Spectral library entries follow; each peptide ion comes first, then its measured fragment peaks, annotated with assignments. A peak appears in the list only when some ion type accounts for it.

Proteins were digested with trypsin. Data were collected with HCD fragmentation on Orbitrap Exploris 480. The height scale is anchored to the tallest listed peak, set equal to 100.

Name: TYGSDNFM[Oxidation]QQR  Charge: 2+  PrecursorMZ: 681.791
1098.463	44 = y9+,
1080.456	3 = y9-H2O+,
1041.443	9 = y8+,
1034.465	31 = y9-CH4SO+,
954.408	6 = y7+,
890.407	5 = y7-CH4SO+,
839.381	11 = y6+,
775.384	6 = y6-CH4SO+,
725.339	9 = y5+,
661.341	4 = y5-CH4SO+,
578.272	10 = y4+,
514.275	5 = y4-CH4SO+,
431.236	8 = y3+,
322.139	6 = b3+,
303.177	5 = y2+,
265.118	17 = b2+,
237.123	100 = a2+,
175.119	13 = y1+,
158.093	3 = y1-NH3+,
136.076	18 = imm(Y),
120.081	5 = imm(F),
101.071	12 = imm(Q)
Match confidence: very strong, 99%

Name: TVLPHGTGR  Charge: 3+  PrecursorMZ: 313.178
624.321	18 = y6+,
527.268	32 = y5+,
390.209	53 = y4+,
369.206	11 = y7++,
360.202	5 = y7-H2O++,
333.189	4 = y3+,
303.659	21 = y6-H2O++,
264.138	100 = y5++,
201.123	6 = b2+,
175.119	7 = y1+,
173.128	58 = a2+,
110.071	29 = imm(H)
Match confidence: very strong, 99%

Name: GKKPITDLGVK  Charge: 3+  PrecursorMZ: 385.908
910.538	6 = b9+,
842.498	6 = y8+,
740.431	4 = b7+,
632.362	31 = y6+,
531.314	21 = y5+,
485.800	6 = y9++,
416.287	24 = y4+,
379.904	5 = precursor-H2O+++,
370.718	8 = b7++,
303.203	22 = y3+,
286.139	7 = DLG internal,
262.681	4 = b5++,
246.181	5 = y2+,
186.124	12 = b2+,
169.097	4 = b2-NH3+,
147.113	77 = y1+,
130.086	44 = y1-NH3+,
129.102	100 = y1-H2O+
Match confidence: very strong, 99%